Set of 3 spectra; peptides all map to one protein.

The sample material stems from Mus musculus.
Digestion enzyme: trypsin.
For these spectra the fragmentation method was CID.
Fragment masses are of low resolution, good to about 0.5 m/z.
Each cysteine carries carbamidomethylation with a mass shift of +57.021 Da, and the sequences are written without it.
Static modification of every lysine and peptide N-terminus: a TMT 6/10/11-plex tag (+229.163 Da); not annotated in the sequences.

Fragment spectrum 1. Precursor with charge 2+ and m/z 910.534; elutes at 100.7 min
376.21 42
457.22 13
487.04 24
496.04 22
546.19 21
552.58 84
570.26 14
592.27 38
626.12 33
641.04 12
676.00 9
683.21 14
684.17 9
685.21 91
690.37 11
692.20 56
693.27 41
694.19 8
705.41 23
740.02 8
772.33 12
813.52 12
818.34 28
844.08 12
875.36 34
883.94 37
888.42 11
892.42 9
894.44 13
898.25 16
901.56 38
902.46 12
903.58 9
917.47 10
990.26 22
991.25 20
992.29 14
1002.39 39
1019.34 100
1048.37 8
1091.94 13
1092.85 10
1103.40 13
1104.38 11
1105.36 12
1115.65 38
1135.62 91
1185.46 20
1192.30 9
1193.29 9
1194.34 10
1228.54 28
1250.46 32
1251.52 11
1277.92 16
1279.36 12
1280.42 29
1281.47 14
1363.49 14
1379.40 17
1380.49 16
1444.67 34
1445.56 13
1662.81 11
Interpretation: NLLDSMVLITDK
Match probability: 99%
Fragment ions:
- 376.21: y1
- 592.27: y3
- 705.41: y4
- 818.34: y5
- 917.47: y6
- 1048.37: y7
- 1135.62: y8
- 1250.46: y9
- 626.12: y9(2+)
- 1363.49: y10
- 457.22: b2
- 570.26: b3
- 685.21: b4
- 772.33: b5
- 1002.39: b7
- 1115.65: b8
- 1228.54: b9
- 1444.67: b11
- 901.56: precursor-H2O(2+)
- 1251.52: y9 iso1
- 1445.56: b11 iso1

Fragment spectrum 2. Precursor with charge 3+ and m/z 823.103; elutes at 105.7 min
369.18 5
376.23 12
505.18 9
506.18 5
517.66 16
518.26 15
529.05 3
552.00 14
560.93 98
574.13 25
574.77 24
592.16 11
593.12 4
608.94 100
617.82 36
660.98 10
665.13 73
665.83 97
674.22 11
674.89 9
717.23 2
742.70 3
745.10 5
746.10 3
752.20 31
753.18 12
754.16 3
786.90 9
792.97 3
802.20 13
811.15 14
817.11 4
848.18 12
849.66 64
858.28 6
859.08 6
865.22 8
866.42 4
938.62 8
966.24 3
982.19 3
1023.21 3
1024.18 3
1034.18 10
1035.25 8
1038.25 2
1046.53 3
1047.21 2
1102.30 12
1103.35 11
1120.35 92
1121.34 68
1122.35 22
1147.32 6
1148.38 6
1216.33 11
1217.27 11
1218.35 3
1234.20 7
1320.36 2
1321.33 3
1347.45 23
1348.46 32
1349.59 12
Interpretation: DIQDFWISLPGTLCSEK
Match probability: 99%
Fragment ions:
- 376.23: y1
- 505.18: y2
- 592.16: y3
- 752.20: y4
- 865.22: y5
- 966.24: y6
- 1023.21: y7
- 1120.35: y8
- 560.93: y8(2+)
- 1320.36: y10
- 660.98: y10(2+)
- 717.23: y11(2+)
- 848.18: b5
- 1034.18: b6
- 517.66: b6(2+)
- 1147.32: b7
- 617.82: b8(2+)
- 1347.45: b9
- 674.22: b9(2+)
- 858.28: b13(2+)
- 1046.53: b16(2+)
- 665.13: b9-H2O(2+)
- 849.66: b13-H2O(2+)
- 574.13: y3-H2O or b7(2+)
- 1216.33: b8-H2O or y9-NH3
- 817.11: precursor-H2O(3+)
- 593.12: y3 iso1
- 753.18: y4 iso1
- 866.42: y5 iso1
- 1035.25: b6 iso1
- 1121.34: y8 iso1

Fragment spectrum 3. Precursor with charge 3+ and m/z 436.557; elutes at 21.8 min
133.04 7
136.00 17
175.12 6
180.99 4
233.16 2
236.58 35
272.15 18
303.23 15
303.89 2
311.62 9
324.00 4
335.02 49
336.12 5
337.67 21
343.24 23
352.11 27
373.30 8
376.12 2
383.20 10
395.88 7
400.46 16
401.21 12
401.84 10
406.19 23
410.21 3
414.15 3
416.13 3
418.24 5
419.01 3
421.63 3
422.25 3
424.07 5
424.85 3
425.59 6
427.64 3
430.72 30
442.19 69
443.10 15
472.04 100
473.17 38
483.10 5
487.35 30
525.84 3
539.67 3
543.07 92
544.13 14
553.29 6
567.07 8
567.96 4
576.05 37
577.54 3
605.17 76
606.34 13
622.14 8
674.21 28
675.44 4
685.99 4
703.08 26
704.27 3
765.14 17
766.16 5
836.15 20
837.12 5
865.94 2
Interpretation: LVYCAHCR
Match probability: 99%
Fragment ions:
- 335.02: y2
- 472.04: y3
- 236.58: y3(2+)
- 543.07: y4
- 272.15: y4(2+)
- 703.08: y5
- 352.11: y5(2+)
- 483.10: y7(2+)
- 442.19: b2
- 605.17: b3
- 303.23: b3(2+)
- 765.14: b4
- 383.20: b4(2+)
- 836.15: b5
- 487.35: b6(2+)
- 567.07: b7(2+)
- 414.15: a2
- 430.72: precursor-H2O(3+)
- 136.00: immonium Y
- 443.10: b2 iso1
- 473.17: y3 iso1
- 544.13: y4 iso1
- 606.34: b3 iso1
- 704.27: y5 iso1
- 766.16: b4 iso1
- 837.12: b5 iso1

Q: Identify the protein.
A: Glypican-1 (Gpc1, Q9QZF2).

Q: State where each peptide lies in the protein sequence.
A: LVYCAHCR (252-259), NLLDSMVLITDK (291-302), DIQDFWISLPGTLCSEK (387-403).

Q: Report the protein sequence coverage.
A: In residues: 37 of 557, or 7%.